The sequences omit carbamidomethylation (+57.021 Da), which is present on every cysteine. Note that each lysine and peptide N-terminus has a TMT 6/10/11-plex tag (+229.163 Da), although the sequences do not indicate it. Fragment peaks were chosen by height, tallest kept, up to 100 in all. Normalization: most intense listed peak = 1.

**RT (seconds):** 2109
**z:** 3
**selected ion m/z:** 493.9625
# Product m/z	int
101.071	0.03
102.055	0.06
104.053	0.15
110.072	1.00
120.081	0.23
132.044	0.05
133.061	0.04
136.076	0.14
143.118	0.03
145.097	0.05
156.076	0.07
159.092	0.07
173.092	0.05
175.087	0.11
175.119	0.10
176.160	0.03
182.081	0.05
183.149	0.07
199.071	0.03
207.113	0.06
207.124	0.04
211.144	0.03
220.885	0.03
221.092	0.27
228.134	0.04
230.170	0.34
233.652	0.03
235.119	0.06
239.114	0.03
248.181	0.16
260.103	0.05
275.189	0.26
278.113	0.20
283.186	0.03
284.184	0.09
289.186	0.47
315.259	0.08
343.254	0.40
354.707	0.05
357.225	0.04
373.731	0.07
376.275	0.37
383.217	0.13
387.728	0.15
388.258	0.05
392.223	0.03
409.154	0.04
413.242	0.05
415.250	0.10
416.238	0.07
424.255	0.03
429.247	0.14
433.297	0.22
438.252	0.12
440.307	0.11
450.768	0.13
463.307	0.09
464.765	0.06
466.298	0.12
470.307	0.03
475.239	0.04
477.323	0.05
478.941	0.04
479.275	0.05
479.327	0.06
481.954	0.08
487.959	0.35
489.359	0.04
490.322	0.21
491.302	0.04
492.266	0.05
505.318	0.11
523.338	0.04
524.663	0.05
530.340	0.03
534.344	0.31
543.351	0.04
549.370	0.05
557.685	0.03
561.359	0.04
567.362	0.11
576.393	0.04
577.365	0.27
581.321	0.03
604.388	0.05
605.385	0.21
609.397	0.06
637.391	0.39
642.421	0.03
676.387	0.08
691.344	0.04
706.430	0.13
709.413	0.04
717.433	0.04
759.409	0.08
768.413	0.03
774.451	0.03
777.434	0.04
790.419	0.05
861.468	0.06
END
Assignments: 376.275 -> y1; 433.297 -> y2; 534.344 -> y3; 605.385 -> y4; 706.430 -> y5; 343.254 -> b1; 490.322 -> b2; 637.391 -> b3; 774.451 -> b4; 387.728 -> b4²⁺; 438.252 -> b5²⁺; 413.242 -> y6-H2O²⁺; 429.247 -> b5-H2O²⁺; 464.765 -> b6-H2O²⁺; 315.259 -> a1; 609.397 -> a3; 487.959 -> precursor-H2O³⁺; 145.097 -> TA-CO internal; 173.092 -> TA internal; 239.114 -> HT internal; 110.072 -> H immonium; 120.081 -> F immonium; 230.170 -> cleaved tag
Putative peptide: LFFHTATGK - high, 99%
PTMs: only the fixed ones | Theoretical neutral mass: 1478.8651 Da | Precursor error: +0.4 ppm | Matched intensity: 46% | Bond coverage: 8 of 8 | Source protein: Probable chemoreceptor glutamine deamidase CheD (cheD, A0A6P1ZK10) | Taxon: Oceanidesulfovibrio marinus

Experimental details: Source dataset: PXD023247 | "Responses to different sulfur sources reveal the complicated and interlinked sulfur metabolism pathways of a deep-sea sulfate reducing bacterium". The origin of the sample is Oceanidesulfovibrio marinus. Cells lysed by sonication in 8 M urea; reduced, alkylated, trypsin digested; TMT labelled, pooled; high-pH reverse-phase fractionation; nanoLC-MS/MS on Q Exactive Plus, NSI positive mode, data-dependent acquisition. Recorded for this sample: run type: fraction series; strain: CS1; material: cells. Enzyme used for proteolysis: trypsin. Acquisition: HCD on Q Exactive Plus.